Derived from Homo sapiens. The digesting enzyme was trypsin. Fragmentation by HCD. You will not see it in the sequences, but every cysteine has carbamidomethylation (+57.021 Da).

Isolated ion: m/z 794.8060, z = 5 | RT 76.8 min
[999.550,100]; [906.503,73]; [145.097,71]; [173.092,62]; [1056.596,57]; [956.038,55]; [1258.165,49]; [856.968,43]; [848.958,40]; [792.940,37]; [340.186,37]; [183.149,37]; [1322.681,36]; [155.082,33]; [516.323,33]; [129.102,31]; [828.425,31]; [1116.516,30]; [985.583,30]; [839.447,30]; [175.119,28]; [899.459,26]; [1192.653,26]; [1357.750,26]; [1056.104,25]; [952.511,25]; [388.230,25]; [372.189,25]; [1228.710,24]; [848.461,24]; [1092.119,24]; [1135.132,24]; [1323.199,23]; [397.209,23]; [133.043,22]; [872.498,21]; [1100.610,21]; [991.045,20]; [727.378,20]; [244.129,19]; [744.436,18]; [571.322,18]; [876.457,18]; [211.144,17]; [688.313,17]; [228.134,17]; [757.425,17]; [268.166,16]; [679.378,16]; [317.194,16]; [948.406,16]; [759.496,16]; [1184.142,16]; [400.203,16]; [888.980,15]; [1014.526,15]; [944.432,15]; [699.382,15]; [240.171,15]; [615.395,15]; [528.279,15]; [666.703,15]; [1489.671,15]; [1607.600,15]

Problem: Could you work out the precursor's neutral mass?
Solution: With 1.00728 as the proton mass, (m/z − 1.00728) × 5 = 3968.994 Da.

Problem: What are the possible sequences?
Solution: TAAQKAQEACGPLEMDSALSVVQNLEKDLQEVKAAAR 0.99

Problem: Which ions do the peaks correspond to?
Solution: 999.550 -> y18++; 906.503 -> y16++; 145.097 -> a2; 173.092 -> b2; 956.038 -> y17++; 1258.165 -> y23++; 856.968 -> y15++; 848.958 -> y15-NH3++ 13C; 792.940 -> y14++; 340.186 -> int PLE; 183.149 -> int PL-CO; 1322.681 -> y24++; 155.082 -> b2-H2O; 516.323 -> y5; 828.425 -> b8; 1116.516 -> b11; 985.583 -> y9; 175.119 -> y1; 899.459 -> b9; 1192.653 -> y22++; 1357.750 -> y12; 1056.104 -> y19++; 388.230 -> y4; 372.189 -> b4; 1228.710 -> y11; 848.461 -> y15-NH3++; 1135.132 -> y21++; 397.209 -> int GPLE; 133.043 -> immonium C(cam); 872.498 -> y8; 1100.610 -> y10; 991.045 -> y18-NH3++; 244.129 -> b3; 744.436 -> y7; 571.322 -> b6; 211.144 -> int PL; 228.134 -> int VQ; 268.166 -> int GPL; 679.378 -> y12++; 317.194 -> y3; 1184.142 -> y22-NH3++; 699.382 -> b7; 615.395 -> y6; 666.703 -> y18+++

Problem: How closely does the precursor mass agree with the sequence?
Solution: From the calculated m/z, 794.8060, an error of 0.0 ppm follows.

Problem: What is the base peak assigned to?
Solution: m/z 999.550 corresponds to y18++, i.e. the last 18 residues (SVVQNLEKDLQEVKAAAR), charge 2+.